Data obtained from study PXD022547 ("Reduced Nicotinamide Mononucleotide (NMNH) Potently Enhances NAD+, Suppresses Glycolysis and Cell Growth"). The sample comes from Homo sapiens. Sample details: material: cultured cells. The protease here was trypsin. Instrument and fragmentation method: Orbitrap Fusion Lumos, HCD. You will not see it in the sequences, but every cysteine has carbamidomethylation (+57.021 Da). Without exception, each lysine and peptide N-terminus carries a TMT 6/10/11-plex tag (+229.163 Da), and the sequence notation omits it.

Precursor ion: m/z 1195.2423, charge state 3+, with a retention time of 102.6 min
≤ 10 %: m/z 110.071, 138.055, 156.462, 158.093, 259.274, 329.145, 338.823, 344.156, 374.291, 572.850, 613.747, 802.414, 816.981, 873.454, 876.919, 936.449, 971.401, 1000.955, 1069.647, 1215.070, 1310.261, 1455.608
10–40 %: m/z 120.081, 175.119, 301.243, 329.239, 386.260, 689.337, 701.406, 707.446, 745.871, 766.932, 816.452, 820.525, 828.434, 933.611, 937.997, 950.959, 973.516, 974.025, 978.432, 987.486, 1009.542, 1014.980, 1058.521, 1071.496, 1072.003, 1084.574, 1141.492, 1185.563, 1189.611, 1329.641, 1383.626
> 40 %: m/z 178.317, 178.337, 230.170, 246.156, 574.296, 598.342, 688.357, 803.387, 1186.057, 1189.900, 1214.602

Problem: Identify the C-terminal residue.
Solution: Arginine, R.

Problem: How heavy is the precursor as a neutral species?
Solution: It is 3582.705 Da, since (m/z − 1.00728) × 3 gives that value.

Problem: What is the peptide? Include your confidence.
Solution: VGPDTERIYDDDFFQNLDGVANALDNVDAR
Confidence: 0.99

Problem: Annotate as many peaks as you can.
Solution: 120.081 is immonium F, 158.093 is y1-NH3, 175.119 is y1, 230.170 is cleaved tag, 246.156 is y2, 301.243 is a1, 329.145 is int DNV, 329.239 is b1, 344.156 is y3-NH3, 386.260 is b2, 574.296 is y5, 598.342 is b4, 688.357 is b10++, 745.871 is b11++, 802.414 is y7, 803.387 is b12++, 828.434 is b6, 873.454 is y8, 876.919 is b13++, 987.486 is y9, 1058.521 is y10, 1071.496 is b16++, 1185.563 is b18++, 1214.602 is y12, 1329.641 is y13

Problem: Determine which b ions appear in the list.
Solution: b1, b2, b4, b6, b10, b11, b12, b13, b16 and b18.

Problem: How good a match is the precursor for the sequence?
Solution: The mass error is -0.4 ppm, as the calculated m/z is 1195.2428.